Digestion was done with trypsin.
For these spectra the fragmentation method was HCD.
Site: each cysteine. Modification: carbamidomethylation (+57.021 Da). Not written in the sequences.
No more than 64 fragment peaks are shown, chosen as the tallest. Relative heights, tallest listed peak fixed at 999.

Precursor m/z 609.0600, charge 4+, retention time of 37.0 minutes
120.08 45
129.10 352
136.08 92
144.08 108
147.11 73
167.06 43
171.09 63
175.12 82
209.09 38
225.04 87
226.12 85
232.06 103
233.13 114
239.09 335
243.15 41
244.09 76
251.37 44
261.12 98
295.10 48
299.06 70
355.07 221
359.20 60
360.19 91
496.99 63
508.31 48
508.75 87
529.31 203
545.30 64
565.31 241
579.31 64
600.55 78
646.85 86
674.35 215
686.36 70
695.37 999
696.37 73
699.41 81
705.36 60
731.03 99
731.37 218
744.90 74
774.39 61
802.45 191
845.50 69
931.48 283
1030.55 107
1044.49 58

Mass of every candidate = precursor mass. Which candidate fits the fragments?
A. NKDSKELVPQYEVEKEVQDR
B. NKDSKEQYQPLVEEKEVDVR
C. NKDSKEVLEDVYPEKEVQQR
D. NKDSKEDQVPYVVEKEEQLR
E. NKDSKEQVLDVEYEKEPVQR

D (NKDSKEDQVPYVVEKEEQLR). Series b and y, matched ions: 3 for A, 3 for B, 3 for C, 13 for D and 3 for E.

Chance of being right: 99%
Ion assignments: 175.12 is y1, 545.30 is y4, 674.35 is y5, 802.45 is y6, 931.48 is y7, 1030.55 is y8, 565.31 is y9++, 646.85 is y10++, 695.37 is y11++, 744.90 is y12++, 731.03 is y18+++, 243.15 is b2, 1044.49 is b9, 686.36 is y11-H2O++, 226.12 is b2-NH3, 233.13 is internal-PY-CO, 244.09 is internal-DQ, 261.12 is internal-PY, 360.19 is internal-VPY, 136.08 is imm(Y), 731.37 is y18+++ isotope